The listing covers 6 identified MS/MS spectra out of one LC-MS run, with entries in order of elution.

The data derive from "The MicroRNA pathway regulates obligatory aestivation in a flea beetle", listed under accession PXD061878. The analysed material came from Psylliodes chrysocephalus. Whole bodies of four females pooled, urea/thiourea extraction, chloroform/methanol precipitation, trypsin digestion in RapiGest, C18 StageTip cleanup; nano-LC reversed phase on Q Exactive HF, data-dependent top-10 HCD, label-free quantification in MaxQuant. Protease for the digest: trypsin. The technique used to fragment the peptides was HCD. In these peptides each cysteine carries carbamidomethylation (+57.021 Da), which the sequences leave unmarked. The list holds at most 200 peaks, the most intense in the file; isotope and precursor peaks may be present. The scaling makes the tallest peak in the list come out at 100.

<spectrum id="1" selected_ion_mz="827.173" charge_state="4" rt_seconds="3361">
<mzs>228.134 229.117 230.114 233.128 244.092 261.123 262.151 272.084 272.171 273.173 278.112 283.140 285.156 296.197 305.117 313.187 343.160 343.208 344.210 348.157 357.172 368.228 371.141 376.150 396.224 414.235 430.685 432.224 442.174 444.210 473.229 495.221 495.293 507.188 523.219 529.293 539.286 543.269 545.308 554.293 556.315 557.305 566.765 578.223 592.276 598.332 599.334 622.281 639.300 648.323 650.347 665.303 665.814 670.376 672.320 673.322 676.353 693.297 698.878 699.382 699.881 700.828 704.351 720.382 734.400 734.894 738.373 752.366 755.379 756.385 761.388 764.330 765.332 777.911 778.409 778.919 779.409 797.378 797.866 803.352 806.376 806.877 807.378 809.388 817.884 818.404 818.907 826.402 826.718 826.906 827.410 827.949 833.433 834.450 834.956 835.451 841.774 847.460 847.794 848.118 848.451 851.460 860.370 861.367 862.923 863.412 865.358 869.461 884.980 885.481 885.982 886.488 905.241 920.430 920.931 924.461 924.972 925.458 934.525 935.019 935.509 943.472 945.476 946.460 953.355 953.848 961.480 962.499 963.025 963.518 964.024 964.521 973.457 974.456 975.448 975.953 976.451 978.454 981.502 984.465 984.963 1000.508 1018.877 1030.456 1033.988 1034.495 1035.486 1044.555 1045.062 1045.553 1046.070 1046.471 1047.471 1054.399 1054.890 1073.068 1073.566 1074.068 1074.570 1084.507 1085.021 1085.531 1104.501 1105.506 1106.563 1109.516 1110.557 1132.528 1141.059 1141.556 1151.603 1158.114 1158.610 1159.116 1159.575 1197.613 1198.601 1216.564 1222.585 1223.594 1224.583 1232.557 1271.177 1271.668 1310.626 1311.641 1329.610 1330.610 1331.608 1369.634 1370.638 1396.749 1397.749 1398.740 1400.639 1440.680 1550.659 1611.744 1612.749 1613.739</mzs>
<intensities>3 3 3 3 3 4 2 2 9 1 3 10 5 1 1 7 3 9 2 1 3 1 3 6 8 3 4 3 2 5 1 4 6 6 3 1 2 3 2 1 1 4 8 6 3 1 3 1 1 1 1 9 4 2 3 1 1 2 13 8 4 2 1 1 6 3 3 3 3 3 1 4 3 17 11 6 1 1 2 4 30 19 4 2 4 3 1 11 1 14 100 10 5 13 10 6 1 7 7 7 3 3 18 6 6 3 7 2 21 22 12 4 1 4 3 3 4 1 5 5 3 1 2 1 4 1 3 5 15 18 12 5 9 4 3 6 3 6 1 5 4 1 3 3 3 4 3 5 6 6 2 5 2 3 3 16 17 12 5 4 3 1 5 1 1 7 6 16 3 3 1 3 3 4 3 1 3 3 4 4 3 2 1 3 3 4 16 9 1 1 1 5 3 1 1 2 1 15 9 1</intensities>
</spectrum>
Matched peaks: GIG internal = 228.134; GYG internal = 278.112; PQG internal = 283.140; SPY internal = 348.157; PQGI internal = 396.224; PYMD internal = 507.188; y11(2+) = 650.347; b6 = 693.297; y12(2+) = 698.878; y12(2+) 13C = 699.382; y12(2+) 13C2 = 699.881; y13(2+) = 734.400; b7 = 764.330; b7 13C = 765.332; y14(2+) = 777.911; y14(2+) 13C = 778.409; y15(2+) = 834.450; y15(2+) 13C = 834.956; y15(2+) 13C2 = 835.451; y24(3+) = 847.460; y24(3+) 13C = 847.794; y16(2+) = 884.980; y16(2+) 13C = 885.481; y16(2+) 13C2 = 885.982; y16(2+) 13C3 = 886.488; y17(2+) = 934.525; y17(2+) 13C = 935.019; y18(2+) = 963.025; y18(2+) 13C = 963.518; y18(2+) 13C2 = 964.024; y18(2+) 13C3 = 964.521; y19(2+) = 1044.555; y19(2+) 13C = 1045.062; b10 = 1046.471; b10 13C = 1047.471; y20(2+) = 1073.068; y20(2+) 13C = 1073.566; y20(2+) 13C2 = 1074.068; y20(2+) 13C3 = 1074.570; y22(2+) = 1158.114; y22(2+) 13C = 1158.610; y22(2+) 13C2 = 1159.116; b12 = 1216.564; b24-NH3(2+) = 1232.557; y12 = 1396.749; y12 13C = 1397.749; y12 13C2 = 1398.740
Shortlist:
1. VSPYMDAPQGIGYGVTISAPHMHAHALELLK selected as M+2 (highly likely, 90%)
Backbone bonds with an ion: 14 of 30; Protein: Protein-L-isoaspartate(D-aspartate) O-methyltransferase (PSYICH_LOCUS1285, A0A9P0CHX1); Residues: 58-88; Observed mass: 3304.663 Da (M+2 peak); Order not shown by the fragments: V1-D6, P8-Q9, H21-K31

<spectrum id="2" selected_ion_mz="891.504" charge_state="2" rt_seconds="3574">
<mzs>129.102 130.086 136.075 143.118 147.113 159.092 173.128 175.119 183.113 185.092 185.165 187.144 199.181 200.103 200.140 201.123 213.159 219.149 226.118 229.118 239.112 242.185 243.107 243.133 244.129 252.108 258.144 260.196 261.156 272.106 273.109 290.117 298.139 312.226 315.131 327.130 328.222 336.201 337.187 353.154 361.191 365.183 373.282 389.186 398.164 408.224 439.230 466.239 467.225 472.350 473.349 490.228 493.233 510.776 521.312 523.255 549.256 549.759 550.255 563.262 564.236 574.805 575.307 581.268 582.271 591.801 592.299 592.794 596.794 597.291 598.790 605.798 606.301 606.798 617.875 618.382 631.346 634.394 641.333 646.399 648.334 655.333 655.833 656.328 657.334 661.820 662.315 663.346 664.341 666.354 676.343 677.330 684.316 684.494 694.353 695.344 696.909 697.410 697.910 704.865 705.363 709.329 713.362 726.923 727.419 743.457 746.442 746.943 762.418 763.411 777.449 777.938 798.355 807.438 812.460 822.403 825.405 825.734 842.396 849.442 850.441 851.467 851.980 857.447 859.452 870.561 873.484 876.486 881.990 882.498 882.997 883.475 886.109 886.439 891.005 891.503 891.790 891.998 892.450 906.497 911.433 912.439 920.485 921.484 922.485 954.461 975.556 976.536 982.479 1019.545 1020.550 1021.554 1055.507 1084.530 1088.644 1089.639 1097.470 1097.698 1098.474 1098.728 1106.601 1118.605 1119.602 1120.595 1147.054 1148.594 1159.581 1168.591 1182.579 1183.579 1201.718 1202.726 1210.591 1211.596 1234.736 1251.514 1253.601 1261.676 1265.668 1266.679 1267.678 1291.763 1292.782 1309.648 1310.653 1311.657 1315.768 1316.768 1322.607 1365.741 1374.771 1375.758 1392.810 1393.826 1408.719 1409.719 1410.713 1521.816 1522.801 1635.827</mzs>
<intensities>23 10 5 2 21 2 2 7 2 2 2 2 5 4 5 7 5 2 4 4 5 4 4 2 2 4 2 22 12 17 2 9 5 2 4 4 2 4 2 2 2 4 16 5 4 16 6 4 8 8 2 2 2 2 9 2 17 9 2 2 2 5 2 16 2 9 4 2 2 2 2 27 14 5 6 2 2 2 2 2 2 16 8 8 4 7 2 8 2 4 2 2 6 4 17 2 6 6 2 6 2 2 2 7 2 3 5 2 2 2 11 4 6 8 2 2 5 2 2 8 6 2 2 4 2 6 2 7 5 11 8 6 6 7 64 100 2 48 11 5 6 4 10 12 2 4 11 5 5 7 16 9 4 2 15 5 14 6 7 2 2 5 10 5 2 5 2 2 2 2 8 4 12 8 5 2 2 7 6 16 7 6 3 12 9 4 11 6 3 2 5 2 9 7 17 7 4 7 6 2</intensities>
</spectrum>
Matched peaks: y1-H2O = 129.102; y1-NH3 = 130.086; y1 = 147.113; y2-H2O = 242.185; VTG internal = 258.144; y2 = 260.196; b3-H2O = 272.106; b3-H2O 13C = 273.109; b3 = 290.117; IVV internal = 312.226; a4 = 361.191; y3 = 373.282; b4 = 389.186; y4 = 472.350; y4 13C = 473.349; b5 = 490.228; b11(2+) = 549.256; b11(2+) 13C = 549.759; b12-H2O(2+) = 596.794; b12-NH3(2+) = 597.291; b12(2+) = 605.798; b12(2+) 13C = 606.301; b12(2+) 13C2 = 606.798; y11(2+) = 617.875; y11(2+) 13C = 618.382; y12(2+) = 646.399; b13(2+) = 655.333; b13(2+) 13C = 655.833; b7 = 684.316; y6 = 684.494; y13(2+) = 696.909; y13(2+) 13C = 697.410; y13(2+) 13C2 = 697.910; b14(2+) = 704.865; b14(2+) 13C = 705.363; y14(2+) = 746.442; y14(2+) 13C = 746.943; b8 = 798.355; y8 = 870.561; precursor-H2O(2+) = 881.990; precursor-NH3(2+) = 882.498; precursor-NH3(2+) 13C = 882.997; precursor(2+) = 891.005; precursor(2+) 13C = 891.503; precursor(2+) 13C2 = 891.998; b9 = 911.433; b9 13C = 912.439; b10 = 982.479; y10 = 1097.698; b12 = 1210.591; b12 13C = 1211.596; y11 = 1234.736; y12 = 1291.763; b13 = 1309.648; b13 13C = 1310.653; b13 13C2 = 1311.657; y13 = 1392.810; b14 = 1408.719; b14 13C = 1409.719; b14 13C2 = 1410.713; b15 = 1521.816
Shortlist:
1. GTMVTGHNIADIVVILK selected as M+1 (almost certain, 99%)
Backbone bonds with an ion: 14 of 16; Protein: DZF domain-containing protein (PSYICH_LOCUS2487, A0A9P0G872); Residues: 113-129; Observed mass: 1780.993 Da (M+1 peak); Order not shown by the fragments: G1-M3

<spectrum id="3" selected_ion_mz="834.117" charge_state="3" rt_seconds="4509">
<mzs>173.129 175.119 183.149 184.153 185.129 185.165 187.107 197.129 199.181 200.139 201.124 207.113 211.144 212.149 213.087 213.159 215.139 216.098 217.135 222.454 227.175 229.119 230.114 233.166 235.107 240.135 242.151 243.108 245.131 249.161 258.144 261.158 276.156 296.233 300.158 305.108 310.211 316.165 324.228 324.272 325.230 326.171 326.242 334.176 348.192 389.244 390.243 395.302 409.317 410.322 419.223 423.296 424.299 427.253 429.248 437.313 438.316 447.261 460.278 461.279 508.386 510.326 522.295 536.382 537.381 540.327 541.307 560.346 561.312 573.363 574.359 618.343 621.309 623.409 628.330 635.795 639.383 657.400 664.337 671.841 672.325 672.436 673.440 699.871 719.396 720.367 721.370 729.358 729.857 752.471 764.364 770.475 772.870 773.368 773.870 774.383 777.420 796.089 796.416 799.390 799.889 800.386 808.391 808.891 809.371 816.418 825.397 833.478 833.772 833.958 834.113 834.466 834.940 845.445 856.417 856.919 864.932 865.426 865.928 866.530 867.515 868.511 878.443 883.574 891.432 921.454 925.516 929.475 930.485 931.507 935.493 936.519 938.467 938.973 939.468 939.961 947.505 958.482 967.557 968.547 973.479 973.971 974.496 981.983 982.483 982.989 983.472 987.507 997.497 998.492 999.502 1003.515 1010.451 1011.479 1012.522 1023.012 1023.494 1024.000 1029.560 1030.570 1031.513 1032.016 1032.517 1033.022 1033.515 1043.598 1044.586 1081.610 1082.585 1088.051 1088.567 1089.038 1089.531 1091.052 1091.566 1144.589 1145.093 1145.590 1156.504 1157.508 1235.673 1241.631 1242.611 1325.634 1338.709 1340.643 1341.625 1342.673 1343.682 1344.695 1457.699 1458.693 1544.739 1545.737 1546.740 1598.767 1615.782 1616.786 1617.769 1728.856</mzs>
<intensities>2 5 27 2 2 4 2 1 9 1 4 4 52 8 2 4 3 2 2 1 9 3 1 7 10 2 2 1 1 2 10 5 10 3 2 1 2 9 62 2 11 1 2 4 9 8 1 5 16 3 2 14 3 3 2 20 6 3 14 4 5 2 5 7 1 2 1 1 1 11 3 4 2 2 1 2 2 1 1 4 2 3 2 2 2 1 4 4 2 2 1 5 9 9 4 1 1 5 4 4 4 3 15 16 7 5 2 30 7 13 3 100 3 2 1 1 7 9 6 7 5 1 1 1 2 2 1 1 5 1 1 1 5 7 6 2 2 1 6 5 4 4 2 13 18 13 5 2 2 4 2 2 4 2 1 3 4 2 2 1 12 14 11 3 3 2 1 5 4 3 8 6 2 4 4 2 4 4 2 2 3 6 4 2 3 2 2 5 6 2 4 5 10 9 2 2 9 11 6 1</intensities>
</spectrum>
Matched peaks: a2 = 183.149; a2 13C = 184.153; IA internal = 185.129; IV-CO internal = 185.165; VS internal = 187.107; LI-CO internal = 199.181; SF-CO internal = 207.113; b2 = 211.144; b2 13C = 212.149; IV internal = 213.159; NT internal = 216.098; LI internal = 227.175; FI-CO internal = 233.166; SF internal = 235.107; y2-H2O = 258.144; FI internal = 261.158; y2 = 276.156; a3 = 296.233; VSF-H2O internal = 316.165; b3 = 324.228; b3 13C = 325.230; LIV internal = 326.242; VSF internal = 334.176; SFI internal = 348.192; y3 = 389.244; y3 13C = 390.243; a4 = 409.317; a4 13C = 410.322; PLIV internal = 423.296; PLIV internal 13C = 424.299; LALE internal = 427.253; b4 = 437.313; b4 13C = 438.316; IVSF internal = 447.261; y4 = 460.278; y4 13C = 461.279; a5 = 508.386; PLIVS internal = 510.326; b5 = 536.382; b5 13C = 537.381; y10(2+) = 541.307; y5 = 573.363; y11(2+) = 621.309; b6 = 623.409; PLIVSF internal = 657.400; y12(2+) = 671.841; y6 = 672.436; y6 13C = 673.440; y13(2+) = 729.358; y13(2+) 13C = 729.857; b7-H2O = 752.471; y14-NH3(2+) = 764.364; b7 = 770.475; y14(2+) = 772.870; y14(2+) 13C = 773.368; y14(2+) 13C2 = 773.870; y15-H2O(2+) = 799.390; y15-NH3(2+) = 799.889; y15-NH3(2+) 13C = 800.386; y15(2+) = 808.391; y15(2+) 13C = 808.891; y16-NH3(2+) = 856.417; y16-NH3(2+) 13C = 856.919; y16(2+) = 864.932; y16(2+) 13C = 865.426; y16(2+) 13C2 = 865.928; b8 = 883.574; y17-H2O(2+) = 929.475; y17(2+) = 938.467; y17(2+) 13C = 938.973; y17(2+) 13C2 = 939.468; y9 = 967.557; y18-NH3(2+) = 973.479; y18(2+) = 981.983; y18(2+) 13C = 982.483; y18(2+) 13C2 = 982.989; y19-NH3(2+) = 1023.012; y19(2+) = 1031.513; y19(2+) 13C = 1032.016; y19(2+) 13C2 = 1032.517; y19(2+) 13C3 = 1033.022; y10 = 1081.610; y20(2+) = 1088.051; y21(2+) = 1144.589; y21(2+) 13C = 1145.093; y21(2+) 13C2 = 1145.590; y11 = 1241.631; y12-NH3 = 1325.634; y12 = 1342.673; y12 13C = 1343.682; y12 13C2 = 1344.695; y13 = 1457.699; y13 13C = 1458.693; y14 = 1544.739; y14 13C = 1545.737; y14 13C2 = 1546.740; y15-NH3 = 1598.767; y15 = 1615.782; y15 13C = 1616.786; y16 = 1728.856
Shortlist:
1. LPLIVSFIASDTCNTGHVLALEK selected as M+2 (almost certain, 99%)
Backbone bonds with an ion: 18 of 22; Protein: Uncharacterized protein (PSYICH_LOCUS13079, A0A9P0DBH1); Residues: 86-108; Observed mass: 2499.329 Da (M+2 peak); Order not shown by the fragments: L1-P2, T15-H17, E22-K23

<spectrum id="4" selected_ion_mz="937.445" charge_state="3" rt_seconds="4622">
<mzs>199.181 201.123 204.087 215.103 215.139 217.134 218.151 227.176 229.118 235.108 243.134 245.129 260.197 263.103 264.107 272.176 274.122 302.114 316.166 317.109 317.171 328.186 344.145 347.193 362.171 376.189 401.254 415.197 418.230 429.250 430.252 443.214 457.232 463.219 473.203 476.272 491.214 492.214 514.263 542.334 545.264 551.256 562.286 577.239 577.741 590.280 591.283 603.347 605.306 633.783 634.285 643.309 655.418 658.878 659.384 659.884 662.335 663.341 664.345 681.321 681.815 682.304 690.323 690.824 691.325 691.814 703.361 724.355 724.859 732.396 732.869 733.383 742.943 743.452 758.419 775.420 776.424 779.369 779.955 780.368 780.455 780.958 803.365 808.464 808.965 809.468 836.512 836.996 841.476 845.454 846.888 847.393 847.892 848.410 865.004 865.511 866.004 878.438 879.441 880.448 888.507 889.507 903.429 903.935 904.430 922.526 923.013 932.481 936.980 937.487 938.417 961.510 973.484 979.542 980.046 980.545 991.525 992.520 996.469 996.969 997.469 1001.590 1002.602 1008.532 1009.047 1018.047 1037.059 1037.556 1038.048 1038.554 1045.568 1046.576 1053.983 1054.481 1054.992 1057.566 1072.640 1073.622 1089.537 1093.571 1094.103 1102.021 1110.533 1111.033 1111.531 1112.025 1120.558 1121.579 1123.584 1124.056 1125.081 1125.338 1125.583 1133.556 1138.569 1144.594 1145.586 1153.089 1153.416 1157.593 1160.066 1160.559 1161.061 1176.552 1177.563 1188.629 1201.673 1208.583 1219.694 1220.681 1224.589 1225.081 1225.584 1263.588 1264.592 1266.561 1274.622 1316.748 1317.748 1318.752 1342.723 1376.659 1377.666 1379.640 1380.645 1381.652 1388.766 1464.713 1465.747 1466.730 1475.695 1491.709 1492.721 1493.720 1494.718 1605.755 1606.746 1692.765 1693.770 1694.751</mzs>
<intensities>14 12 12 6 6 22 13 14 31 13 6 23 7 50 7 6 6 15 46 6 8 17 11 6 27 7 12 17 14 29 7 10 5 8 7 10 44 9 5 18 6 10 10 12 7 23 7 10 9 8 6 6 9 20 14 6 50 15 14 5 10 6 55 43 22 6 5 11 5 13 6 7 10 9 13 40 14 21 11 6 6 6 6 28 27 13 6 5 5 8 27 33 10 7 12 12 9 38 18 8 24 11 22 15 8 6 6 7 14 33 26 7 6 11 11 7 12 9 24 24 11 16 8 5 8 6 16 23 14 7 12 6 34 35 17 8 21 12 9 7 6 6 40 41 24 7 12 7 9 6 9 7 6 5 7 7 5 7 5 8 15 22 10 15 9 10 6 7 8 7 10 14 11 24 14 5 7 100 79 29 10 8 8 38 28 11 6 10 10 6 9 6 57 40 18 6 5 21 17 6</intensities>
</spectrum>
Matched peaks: y2-NH3 = 201.123; y2 = 218.151; a2 = 235.108; b2 = 263.103; b2 13C = 264.107; SND internal = 317.109; VEV internal = 328.186; DVE internal = 344.145; y3 = 347.193; b3 = 362.171; IDW internal = 415.197; y4 = 418.230; DVEV internal = 443.214; EVID internal = 457.232; a4 = 463.219; b4-H2O = 473.203; b4 = 491.214; b4 13C = 492.214; y10(2+) = 545.264; a5 = 562.286; b5 = 590.280; b5 13C = 591.283; y6 = 603.347; b6 = 703.361; y7 = 732.396; y15(2+) = 803.365; y16(2+) = 846.888; y16(2+) 13C = 847.393; y16(2+) 13C2 = 847.892; y17(2+) = 903.429; y17(2+) 13C = 903.935; y17(2+) 13C2 = 904.430; y18(2+) = 996.469; y18(2+) 13C = 996.969; y18(2+) 13C2 = 997.469; y19(2+) = 1053.983; y19(2+) 13C = 1054.481; y19(2+) 13C2 = 1054.992; y20-NH3(2+) = 1102.021; y20(2+) = 1110.533; y20(2+) 13C = 1111.033; y20(2+) 13C2 = 1111.531; y20(2+) 13C3 = 1112.025; y21(2+) = 1160.066; y21(2+) 13C = 1160.559; y21(2+) 13C2 = 1161.061; y11 = 1176.552; y11 13C = 1177.563; y22(2+) = 1224.589; y22(2+) 13C = 1225.081; y22(2+) 13C2 = 1225.584; y12 = 1263.588; y12 13C = 1264.592; y13 = 1376.659; y13 13C = 1377.666; y14 = 1491.709; y14 13C = 1492.721; y14 13C2 = 1493.720; y14 13C3 = 1494.718; y15 = 1605.755; y15 13C = 1606.746; y16 = 1692.765; y16 13C = 1693.770
Shortlist:
1. FDVEVIDWISNDLSSNQDEGKAEAK selected as M+1 (almost certain, 99%)
Backbone bonds with an ion: 19 of 24; Protein: peptidylprolyl isomerase (PSYICH_LOCUS13431, A0A9P0D420); Residues: 118-142; Observed mass: 2809.313 Da (M+1 peak); Order not shown by the fragments: F1-D2, N16-D18, G20-K21, A24-K25

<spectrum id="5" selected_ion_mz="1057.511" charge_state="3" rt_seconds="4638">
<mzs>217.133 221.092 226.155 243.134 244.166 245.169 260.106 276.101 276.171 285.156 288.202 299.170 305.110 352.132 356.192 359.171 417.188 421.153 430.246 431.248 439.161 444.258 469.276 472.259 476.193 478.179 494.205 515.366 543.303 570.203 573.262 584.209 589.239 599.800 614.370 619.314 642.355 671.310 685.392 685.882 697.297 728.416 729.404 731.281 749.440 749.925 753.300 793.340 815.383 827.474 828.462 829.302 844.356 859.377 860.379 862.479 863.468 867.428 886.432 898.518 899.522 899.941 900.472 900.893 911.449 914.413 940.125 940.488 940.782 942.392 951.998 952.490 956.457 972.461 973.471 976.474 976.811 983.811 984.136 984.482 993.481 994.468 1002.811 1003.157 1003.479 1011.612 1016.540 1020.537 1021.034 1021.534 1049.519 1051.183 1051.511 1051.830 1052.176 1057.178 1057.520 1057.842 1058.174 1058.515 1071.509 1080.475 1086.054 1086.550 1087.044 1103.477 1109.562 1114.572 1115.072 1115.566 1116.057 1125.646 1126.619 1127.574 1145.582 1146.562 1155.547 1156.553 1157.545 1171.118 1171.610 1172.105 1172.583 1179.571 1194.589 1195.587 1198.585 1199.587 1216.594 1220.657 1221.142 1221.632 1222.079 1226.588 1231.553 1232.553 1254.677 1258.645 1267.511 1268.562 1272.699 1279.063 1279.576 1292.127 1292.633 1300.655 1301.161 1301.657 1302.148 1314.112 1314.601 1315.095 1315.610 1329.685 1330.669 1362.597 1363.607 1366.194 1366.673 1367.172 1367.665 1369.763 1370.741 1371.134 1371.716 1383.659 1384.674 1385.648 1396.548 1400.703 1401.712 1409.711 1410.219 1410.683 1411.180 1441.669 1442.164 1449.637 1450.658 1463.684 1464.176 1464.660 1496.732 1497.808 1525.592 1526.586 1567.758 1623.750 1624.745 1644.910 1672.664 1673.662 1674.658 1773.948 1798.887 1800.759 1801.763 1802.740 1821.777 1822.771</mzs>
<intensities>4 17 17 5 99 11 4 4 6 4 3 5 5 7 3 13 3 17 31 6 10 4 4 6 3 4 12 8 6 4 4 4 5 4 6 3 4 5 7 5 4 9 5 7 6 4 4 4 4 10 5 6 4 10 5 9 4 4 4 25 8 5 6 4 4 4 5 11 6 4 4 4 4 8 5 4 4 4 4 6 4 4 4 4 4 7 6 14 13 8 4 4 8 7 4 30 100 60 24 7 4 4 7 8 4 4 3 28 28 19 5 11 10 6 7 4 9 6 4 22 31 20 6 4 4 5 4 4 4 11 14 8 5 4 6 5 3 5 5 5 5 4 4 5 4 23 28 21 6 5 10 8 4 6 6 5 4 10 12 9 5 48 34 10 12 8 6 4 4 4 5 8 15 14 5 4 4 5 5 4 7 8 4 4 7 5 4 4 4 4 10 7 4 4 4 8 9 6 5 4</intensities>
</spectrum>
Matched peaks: b2 = 221.092; y2-H2O = 226.155; y2 = 244.166; y2 13C = 245.169; CV internal = 260.106; GMS internal = 276.101; FK internal = 276.171; AVN internal = 285.156; y5-NH3(2+) = 299.170; b3 = 352.132; y6-NH3(2+) = 356.192; PFN internal = 359.171; b4-H2O = 421.153; y3 = 430.246; y3 13C = 431.248; b4 = 439.161; PFNI internal = 472.259; SMCV internal = 478.179; b5 = 570.203; y5 = 614.370; y12(2+) = 685.392; y6 = 728.416; y13(2+) = 749.440; y7 = 827.474; b7 = 829.302; y8 = 898.518; y8 13C = 899.522; b15(2+) = 900.893; b8 = 942.392; y16(2+) = 951.998; y25(3+) = 983.811; y9 = 1011.612; y17(2+) = 1020.537; y17(2+) 13C = 1021.034; y17(2+) 13C2 = 1021.534; precursor-H2O(3+) = 1051.183; precursor-H2O(3+) 13C = 1051.511; precursor(3+) = 1057.178; precursor(3+) 13C = 1057.520; y18(2+) = 1086.054; y18(2+) 13C = 1086.550; y18(2+) 13C2 = 1087.044; y19(2+) = 1114.572; y19(2+) 13C = 1115.072; y19(2+) 13C2 = 1115.566; y10 = 1125.646; y20(2+) = 1171.118; y20(2+) 13C = 1171.610; y20(2+) 13C2 = 1172.105; y21(2+) = 1220.657; b11 = 1267.511; y11 = 1272.699; y22-NH3(2+) = 1292.127; y22-NH3(2+) 13C = 1292.633; y22(2+) = 1300.655; y22(2+) 13C = 1301.161; y22(2+) 13C2 = 1301.657; y22(2+) 13C3 = 1302.148; b23(2+) = 1314.112; y23(2+) = 1366.194; y12 = 1369.763; b12 = 1396.548; y24-H2O(2+) = 1400.703; y24(2+) = 1409.711; y24(2+) 13C = 1410.219; b25(2+) = 1463.684; b25(2+) 13C = 1464.176; b13 = 1525.592; b13 13C = 1526.586; y14 = 1644.910; b14 = 1672.664; b14 13C = 1673.662; b14 13C2 = 1674.658; y15 = 1773.948; b15 = 1800.759; b15 13C = 1801.763
Shortlist:
1. YGMSMCVLGMHEEFKPFNIAVNALWPK selected as M+1 (almost certain, 99%)
Backbone bonds with an ion: 24 of 26; Protein: Hydroxysteroid dehydrogenase-like protein 2 (PSYICH_LOCUS8619, A0A9P0GF12); Residues: 172-198; Observed mass: 3169.511 Da (M+1 peak); Order not shown by the fragments: Y1-G2, P26-K27

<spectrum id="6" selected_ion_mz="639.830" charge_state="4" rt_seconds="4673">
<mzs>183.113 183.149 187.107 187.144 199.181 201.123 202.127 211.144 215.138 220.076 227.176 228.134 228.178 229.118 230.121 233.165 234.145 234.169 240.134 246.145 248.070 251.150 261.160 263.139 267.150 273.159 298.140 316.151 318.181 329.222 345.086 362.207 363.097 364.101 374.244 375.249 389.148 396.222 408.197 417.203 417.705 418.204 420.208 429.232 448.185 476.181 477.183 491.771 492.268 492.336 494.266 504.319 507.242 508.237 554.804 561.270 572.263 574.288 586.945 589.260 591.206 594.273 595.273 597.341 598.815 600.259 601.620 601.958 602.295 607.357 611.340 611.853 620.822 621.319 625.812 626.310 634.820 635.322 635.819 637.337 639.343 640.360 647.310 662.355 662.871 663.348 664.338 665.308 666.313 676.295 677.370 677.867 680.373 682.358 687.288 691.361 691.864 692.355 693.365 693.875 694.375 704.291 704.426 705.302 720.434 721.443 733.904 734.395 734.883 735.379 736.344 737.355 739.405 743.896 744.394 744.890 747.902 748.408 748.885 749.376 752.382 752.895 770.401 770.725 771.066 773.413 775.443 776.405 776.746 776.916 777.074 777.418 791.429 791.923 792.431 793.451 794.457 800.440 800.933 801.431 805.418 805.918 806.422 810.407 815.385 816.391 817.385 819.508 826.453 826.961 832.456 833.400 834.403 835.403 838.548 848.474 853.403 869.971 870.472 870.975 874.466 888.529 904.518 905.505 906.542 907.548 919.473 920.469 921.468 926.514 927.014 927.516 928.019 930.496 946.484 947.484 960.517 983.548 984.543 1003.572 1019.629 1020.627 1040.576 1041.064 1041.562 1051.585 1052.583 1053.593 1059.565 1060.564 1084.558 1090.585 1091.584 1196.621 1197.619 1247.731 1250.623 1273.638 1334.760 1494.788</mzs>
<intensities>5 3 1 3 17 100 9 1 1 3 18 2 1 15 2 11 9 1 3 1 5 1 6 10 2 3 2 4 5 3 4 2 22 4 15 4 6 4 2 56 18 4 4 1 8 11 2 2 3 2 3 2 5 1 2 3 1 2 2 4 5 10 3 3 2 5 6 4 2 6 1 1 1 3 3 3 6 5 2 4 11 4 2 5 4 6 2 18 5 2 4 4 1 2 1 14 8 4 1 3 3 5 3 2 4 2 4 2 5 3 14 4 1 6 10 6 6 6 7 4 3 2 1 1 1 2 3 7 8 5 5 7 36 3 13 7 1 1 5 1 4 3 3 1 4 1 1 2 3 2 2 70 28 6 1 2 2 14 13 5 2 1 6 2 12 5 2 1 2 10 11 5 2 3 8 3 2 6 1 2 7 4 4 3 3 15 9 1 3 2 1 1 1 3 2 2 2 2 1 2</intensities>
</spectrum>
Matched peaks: IP-CO internal = 183.149; SV internal = 187.107; IL-CO internal = 199.181; a2 = 201.123; a2 13C = 202.127; IP internal = 211.144; CS-CO internal = 220.076; IL internal = 227.176; IL internal 13C = 228.178; b2 = 229.118; b2 13C = 230.121; y2 = 234.145; PAA internal = 240.134; CS internal = 248.070; HL internal = 251.150; SDI-H2O internal = 298.140; SDI internal = 316.151; CSD-H2O internal = 345.086; CSD internal = 363.097; CSD internal 13C = 364.101; b3 = 389.148; y9-H2O(2+) = 408.197; y9(2+) = 417.203; y9(2+) 13C = 417.705; y9(2+) 13C2 = 418.204; y4 = 420.208; SDIL internal = 429.232; a4 = 448.185; b4 = 476.181; b4 13C = 477.183; y5 = 507.242; b5 = 591.206; y6 = 594.273; y6 13C = 595.273; y12(2+) = 598.815; y13(2+) = 662.871; y7 = 665.308; y7 13C = 666.313; a6 = 676.295; b6 = 704.291; y8 = 736.344; b13(2+) = 748.885; y22(3+) = 776.405; y22(3+) 13C = 776.746; y15(2+) = 776.916; y22(3+) 13C2 = 777.074; y15(2+) 13C = 777.418; b14(2+) = 805.418; b14(2+) 13C = 805.918; b14(2+) 13C2 = 806.422; y9-H2O = 815.385; y9-H2O 13C = 816.391; y16(2+) = 826.453; y16(2+) 13C = 826.961; y9 = 833.400; y9 13C = 834.403; y9 13C2 = 835.403; y17(2+) = 869.971; y17(2+) 13C = 870.472; y17(2+) 13C2 = 870.975; y18(2+) = 926.514; y18(2+) 13C = 927.014; y18(2+) 13C2 = 927.516; y18(2+) 13C3 = 928.019; y10 = 946.484; y10 13C = 947.484; y20(2+) = 1040.576; y11 = 1059.565; y11 13C = 1060.564; y12 = 1196.621; y12 13C = 1197.619
Shortlist:
1. DICSDILSVLDKHLIPAASSGESK selected as M+1 (almost certain, 99%)
Backbone bonds with an ion: 19 of 23; Protein: 14-3-3 protein epsilon (PSYICH_LOCUS3145, A0A9P0CH04); Residues: 95-118; Observed mass: 2555.291 Da (M+1 peak); Order not shown by the fragments: D1-I2, L10-D11, G21-E22, S23-K24